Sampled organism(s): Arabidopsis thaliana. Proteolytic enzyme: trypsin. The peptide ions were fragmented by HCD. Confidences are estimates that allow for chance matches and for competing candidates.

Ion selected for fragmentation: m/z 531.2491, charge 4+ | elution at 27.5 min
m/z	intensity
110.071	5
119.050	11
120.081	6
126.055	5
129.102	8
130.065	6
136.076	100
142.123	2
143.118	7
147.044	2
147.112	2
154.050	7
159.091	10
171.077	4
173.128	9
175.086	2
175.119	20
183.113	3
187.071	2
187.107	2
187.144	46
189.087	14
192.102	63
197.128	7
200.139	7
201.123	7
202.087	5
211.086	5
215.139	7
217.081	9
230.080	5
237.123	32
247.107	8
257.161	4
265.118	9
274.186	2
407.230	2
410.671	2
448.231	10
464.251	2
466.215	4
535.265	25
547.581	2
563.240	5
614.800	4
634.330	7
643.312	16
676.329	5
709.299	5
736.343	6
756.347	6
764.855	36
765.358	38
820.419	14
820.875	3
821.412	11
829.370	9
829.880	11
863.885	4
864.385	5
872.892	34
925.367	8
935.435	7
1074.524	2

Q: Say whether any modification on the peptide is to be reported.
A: Yes, report propionamide on C16.

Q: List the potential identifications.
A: YTISEGGEGHRDWVSC(+71.04)VR (prob. 0.90)

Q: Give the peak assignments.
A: 136.076 -> imm Y, 187.144 -> int(TI-28), 765.358 -> y13^2 M+1, 764.855 -> y13^2, 872.892 -> y15^2, 237.123 -> a2, 535.265 -> y4, 175.119 -> y1, 643.312 -> y10^2, 820.419 -> y6, 189.087 -> int(SE-28), 829.880 -> y14^2 M+1, 448.231 -> y3, 159.091 -> imm W, 265.118 -> b2, 217.081 -> int(SE), 829.370 -> y14^2, 173.128 -> int(IS-28), 247.107 -> b2-18, 201.123 -> int(IS), 215.139 -> int(TI), 197.128 -> int(TI-18), 935.435 -> y7, 634.330 -> y5, 736.343 -> y12^2, 756.347 -> y13-17^2, 864.385 -> y15-17^2, 110.071 -> imm H, 614.800 -> y9^2, 466.215 -> int(GHRD), 257.161 -> y2-17, 863.885 -> y15-18^2, 183.113 -> int(IS-18), 274.186 -> y2, 187.107 -> int(VS), 1074.524 -> y8-17, 187.071 -> int(EG)